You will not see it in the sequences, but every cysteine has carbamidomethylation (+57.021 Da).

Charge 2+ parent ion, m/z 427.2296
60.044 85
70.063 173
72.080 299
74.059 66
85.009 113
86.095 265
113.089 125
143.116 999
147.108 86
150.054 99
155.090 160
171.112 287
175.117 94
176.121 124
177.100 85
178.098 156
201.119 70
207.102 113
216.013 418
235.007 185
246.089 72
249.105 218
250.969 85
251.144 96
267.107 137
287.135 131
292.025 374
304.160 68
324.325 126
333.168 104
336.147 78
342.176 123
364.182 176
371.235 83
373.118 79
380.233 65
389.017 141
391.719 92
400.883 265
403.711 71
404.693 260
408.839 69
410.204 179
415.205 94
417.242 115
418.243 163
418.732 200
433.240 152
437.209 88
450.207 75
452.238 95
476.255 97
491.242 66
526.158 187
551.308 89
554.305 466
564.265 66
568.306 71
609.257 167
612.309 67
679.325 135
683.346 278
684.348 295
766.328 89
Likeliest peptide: AVEHLER
Estimated confidence: 99%
Elemental formula: C36H60N12O12; Precursor error: -0.8 ppm; Matched intensity: 35%; Backbone bonds with an ion: 6 of 6; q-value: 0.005; From protein: T-complex protein 1 subunit epsilon (L484_027635, W9RKH7); Residues: 140-146; Precursor neutral mass: 852.445 Da; Peptide ends: one end was not made by the enzyme
Ion assignments:
mz,ion
72.080,imm(V)
86.095,imm(L/I)
143.116,a2
171.112,b2
175.117,y1
287.135,y2-NH3
304.160,y2
333.168,y5-H2O²⁺
342.176,y5²⁺
391.719,y6²⁺
417.242,y3
437.209,b4
554.305,y4
679.325,b6
683.346,y5

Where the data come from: Material from Morus alba was analysed. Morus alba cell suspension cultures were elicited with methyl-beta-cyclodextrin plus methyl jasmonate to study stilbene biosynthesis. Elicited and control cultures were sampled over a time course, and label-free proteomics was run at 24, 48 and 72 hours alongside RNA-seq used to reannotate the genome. Conditions of this sample: material: suspension culture cells; extract: total protein, phenol extraction, tryptic digest. Peptides were generated by digestion with trypsin. Acquisition details: instrument 6550 iFunnel Q-TOF LC/MS, fragmentation CID.